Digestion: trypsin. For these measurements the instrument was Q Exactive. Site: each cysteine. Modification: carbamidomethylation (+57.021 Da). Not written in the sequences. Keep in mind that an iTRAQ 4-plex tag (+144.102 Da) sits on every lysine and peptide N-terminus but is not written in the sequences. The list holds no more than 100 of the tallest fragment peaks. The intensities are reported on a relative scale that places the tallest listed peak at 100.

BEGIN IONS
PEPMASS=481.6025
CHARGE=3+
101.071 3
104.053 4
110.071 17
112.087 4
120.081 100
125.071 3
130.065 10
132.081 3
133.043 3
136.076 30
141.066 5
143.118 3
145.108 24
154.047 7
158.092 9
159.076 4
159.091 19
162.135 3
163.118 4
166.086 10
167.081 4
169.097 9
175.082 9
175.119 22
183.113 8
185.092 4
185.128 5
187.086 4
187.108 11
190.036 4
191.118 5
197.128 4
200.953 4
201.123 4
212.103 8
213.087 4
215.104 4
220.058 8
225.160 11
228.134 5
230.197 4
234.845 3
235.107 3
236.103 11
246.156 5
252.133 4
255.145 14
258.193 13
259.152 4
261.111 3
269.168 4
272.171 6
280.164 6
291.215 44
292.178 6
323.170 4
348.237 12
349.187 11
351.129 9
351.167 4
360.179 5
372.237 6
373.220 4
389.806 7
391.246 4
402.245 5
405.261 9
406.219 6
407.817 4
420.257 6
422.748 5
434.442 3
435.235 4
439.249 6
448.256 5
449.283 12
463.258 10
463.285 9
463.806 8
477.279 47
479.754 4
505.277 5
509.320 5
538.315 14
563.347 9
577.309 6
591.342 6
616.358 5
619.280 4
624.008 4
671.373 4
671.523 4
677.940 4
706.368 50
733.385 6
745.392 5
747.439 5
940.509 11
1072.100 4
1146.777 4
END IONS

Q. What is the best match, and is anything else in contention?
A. IFWDFLGEK
Conf.: very high, 99%
Other candidates: none found

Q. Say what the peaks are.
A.
Imm-F	120.081
b4	706.368
y3	477.279
y1	291.215
tag ion	145.108
Imm-W	159.091
b1	258.193
b2	405.261
a3	563.347
y2	420.257
b3	591.342
y2-H2O	402.245
a1	230.197

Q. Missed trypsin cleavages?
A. Zero missed sites.

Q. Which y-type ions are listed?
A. y1, y2 and y3.

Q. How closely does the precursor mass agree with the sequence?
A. Theoretical m/z = 481.6023, thus error = +0.5 ppm.